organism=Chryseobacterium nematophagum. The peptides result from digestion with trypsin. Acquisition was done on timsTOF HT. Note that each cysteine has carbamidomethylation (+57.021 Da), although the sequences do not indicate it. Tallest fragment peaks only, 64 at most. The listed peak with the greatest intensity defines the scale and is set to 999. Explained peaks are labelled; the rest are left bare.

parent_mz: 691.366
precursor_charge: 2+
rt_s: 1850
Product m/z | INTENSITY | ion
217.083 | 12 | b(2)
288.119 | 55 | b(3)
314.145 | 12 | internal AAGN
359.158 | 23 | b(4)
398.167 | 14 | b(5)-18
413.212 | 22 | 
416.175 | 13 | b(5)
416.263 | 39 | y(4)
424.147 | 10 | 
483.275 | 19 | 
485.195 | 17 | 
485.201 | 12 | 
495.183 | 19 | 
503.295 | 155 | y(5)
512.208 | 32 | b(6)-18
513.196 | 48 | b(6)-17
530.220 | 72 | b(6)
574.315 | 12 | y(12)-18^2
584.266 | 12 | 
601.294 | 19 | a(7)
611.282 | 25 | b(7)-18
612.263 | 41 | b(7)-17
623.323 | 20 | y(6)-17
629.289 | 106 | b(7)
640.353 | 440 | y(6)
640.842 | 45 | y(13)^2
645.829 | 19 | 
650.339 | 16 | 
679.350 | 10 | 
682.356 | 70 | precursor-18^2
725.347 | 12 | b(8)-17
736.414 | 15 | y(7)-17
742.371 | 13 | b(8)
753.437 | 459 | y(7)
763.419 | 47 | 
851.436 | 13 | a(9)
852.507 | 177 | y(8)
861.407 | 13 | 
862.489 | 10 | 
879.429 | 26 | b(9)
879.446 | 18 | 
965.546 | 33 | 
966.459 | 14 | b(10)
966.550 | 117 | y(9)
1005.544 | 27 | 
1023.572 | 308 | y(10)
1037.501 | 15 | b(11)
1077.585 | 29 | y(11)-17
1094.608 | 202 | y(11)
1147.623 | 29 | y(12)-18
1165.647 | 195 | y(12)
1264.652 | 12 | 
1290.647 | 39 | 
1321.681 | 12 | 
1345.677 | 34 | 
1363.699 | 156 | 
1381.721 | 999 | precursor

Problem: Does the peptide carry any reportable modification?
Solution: No, there is none to report.

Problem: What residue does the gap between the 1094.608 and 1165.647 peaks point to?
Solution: Spacing 71.039 -> alanine (A), residue mass 71.037.

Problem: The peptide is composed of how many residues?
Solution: The peptide is 14 residues long.

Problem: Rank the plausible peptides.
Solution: TDAAGNVIHSAVAR (prob. 99%)

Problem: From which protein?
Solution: T9SS C-terminal target domain-containing protein (D1631_15700, A0A3M7TNN5), residues 686 to 699 (shared; other genes: 1).